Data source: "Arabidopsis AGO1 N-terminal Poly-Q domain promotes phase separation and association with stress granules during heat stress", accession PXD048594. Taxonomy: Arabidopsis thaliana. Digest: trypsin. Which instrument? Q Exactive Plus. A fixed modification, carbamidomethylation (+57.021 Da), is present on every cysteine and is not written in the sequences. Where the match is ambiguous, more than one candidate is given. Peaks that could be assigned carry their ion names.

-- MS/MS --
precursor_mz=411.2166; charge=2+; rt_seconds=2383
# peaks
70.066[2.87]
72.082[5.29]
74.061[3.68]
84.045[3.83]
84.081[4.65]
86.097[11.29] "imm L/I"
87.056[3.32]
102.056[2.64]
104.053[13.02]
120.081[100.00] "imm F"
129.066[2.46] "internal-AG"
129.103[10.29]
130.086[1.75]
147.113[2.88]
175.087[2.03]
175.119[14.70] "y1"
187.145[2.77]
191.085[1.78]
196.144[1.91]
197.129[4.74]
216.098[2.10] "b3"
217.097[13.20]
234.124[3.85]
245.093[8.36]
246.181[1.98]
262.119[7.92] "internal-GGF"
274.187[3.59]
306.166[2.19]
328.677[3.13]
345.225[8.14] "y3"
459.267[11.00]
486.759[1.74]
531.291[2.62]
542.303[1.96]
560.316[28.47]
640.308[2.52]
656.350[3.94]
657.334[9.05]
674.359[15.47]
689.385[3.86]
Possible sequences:
1. SAGGFGGLR	0.40
2. MSNIEVK at M+1	0.20
3. something unlisted	0.40
Another sequence also explains some of the peaks.